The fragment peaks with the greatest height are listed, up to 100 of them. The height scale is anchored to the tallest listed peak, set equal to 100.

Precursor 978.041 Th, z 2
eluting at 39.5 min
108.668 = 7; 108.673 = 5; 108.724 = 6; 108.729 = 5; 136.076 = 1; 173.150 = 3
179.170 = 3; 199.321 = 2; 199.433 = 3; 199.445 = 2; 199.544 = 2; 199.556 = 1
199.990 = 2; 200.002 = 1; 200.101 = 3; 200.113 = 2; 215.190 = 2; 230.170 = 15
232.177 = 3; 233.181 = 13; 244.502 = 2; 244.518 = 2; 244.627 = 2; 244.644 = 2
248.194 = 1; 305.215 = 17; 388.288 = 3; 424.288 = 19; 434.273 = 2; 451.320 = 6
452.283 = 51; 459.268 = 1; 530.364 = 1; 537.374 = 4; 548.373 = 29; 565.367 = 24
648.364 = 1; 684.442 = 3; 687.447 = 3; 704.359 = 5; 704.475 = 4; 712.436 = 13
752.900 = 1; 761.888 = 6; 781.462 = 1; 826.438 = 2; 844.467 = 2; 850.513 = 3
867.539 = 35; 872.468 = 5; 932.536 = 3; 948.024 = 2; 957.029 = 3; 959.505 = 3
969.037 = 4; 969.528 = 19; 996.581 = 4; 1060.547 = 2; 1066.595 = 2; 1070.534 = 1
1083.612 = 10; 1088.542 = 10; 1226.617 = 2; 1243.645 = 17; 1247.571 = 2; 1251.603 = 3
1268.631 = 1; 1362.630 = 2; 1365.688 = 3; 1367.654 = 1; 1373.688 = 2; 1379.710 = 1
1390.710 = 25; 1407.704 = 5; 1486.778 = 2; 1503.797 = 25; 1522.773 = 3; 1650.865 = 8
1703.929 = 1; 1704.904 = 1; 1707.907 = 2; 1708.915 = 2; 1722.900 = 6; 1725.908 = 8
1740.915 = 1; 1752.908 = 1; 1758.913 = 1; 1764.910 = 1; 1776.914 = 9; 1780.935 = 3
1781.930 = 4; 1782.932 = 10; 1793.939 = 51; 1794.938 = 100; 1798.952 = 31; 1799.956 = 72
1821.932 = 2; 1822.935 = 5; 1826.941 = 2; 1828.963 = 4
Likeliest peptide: [TMTpro]-FLFC[Carbamidomethyl]SEYRPK[TMTpro]
Confidence in the match: very high
Chemical formula: C79[13C]14H141N17[15N]4O22S; Calculated monoisotopic mass: 1954.0632 Da; Precursor neutral mass: 1954.067 Da; Cleavage: one end was not made by the enzyme
Peak annotations: y1 +K[TMTpro] = 451.32, y2 +P = 548.37, y3 +R = 704.48, y4 +Y = 867.54, y5 +E = 996.58, y6 +S = 1083.61, y7 +C[Carbamidomethyl] = 1243.65, y8 +F = 1390.71, y9 +L = 1503.80, b1 +[TMTpro]-F = 452.28, b2 +L = 565.37, b3 +F = 712.44, b4 +C[Carbamidomethyl] = 872.47, b5 +S = 959.51, b6 +E = 1088.54, b7 +Y = 1251.60, b8 +R = 1407.70, b8^2 = 704.36, y2-18 = 530.36, y3-17 = 687.45, y4-17 = 850.51, y6-17 = 1066.60, y7-17 = 1226.62, y8-17 = 1373.69, y9-17 = 1486.78, b6-18 = 1070.53, a1 = 424.29, a2 = 537.37, a3 = 684.44, a4 = 844.47, a6 = 1060.55, a8 = 1379.71, prec-18^2 = 969.04, prec-17^2 = 969.53, imm Y = 136.08, intact tag = 305.22

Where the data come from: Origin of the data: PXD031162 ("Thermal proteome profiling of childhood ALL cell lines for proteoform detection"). The specimen is from Homo sapiens. Sample details: material: cells; health: childhood B cell precursor acute lymphoblastic leukemia; extract: soluble protein after heat treatment; fraction: 56. Digestion: trypsin. MS instrument: Q Exactive HF | fragmentation: HCD.